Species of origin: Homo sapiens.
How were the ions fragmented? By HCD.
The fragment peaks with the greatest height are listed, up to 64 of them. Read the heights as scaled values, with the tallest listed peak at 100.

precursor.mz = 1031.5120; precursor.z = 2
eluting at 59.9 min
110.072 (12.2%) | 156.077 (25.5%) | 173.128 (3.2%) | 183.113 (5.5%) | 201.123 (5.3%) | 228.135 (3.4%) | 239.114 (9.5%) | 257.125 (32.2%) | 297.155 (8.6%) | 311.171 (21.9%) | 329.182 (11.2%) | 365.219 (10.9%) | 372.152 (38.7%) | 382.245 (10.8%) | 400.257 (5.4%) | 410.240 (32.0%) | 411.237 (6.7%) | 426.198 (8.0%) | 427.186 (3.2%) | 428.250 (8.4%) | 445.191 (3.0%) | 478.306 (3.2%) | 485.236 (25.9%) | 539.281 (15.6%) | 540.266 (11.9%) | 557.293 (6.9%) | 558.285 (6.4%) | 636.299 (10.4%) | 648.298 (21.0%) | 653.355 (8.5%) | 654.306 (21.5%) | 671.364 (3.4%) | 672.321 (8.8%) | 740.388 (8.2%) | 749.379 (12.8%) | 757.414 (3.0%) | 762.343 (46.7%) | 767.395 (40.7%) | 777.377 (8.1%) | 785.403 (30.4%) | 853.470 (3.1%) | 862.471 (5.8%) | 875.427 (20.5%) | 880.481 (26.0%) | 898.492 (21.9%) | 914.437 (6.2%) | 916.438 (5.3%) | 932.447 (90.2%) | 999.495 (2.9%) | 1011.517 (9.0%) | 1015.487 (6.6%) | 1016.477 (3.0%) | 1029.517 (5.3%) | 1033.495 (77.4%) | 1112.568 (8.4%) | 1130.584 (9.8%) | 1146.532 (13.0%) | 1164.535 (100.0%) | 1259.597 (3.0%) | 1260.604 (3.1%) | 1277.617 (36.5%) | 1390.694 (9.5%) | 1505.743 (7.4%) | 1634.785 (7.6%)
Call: GGLTVEDLIMTGINYLDTH (near certain)
Modifications: none; Share of listed intensity explained: 86%; Backbone bonds with an ion: 16 of 18; Organism: Homo sapiens; Measured neutral mass: 2061.009 Da
Marked peaks: y10 (1164.535); y8 (932.447); y9 (1033.495); y6 (762.343); b8-H2O (767.395); y3 (372.152); y11 (1277.617); y2 (257.125); b5-H2O (410.240); b8 (785.403); b9-H2O (880.481); y4 (485.236); y1 (156.077); b4-H2O (311.171); b9 (898.492); b7-H2O (654.306); y5 (648.298); y7 (875.427); b6-H2O (539.281); y10-H2O (1146.532); imm(H) (110.072); b4 (329.182); b11 (1130.584); y12 (1390.694); y2-H2O (239.114); b10-H2O (1011.517); b7 (672.321); b11-H2O (1112.568); b5 (428.250); y14 (1634.785); y13 (1505.743); b6 (557.293); y9-H2O (1015.487); y8-H2O (914.437); internal-TV-H2O (183.113); a5 (400.257); internal-TV (201.123); b3 (228.135); internal-TV-CO (173.128); y11-NH3 (1260.604); internal-TVED (445.191); a8 (757.414); y9-NH3 (1016.477)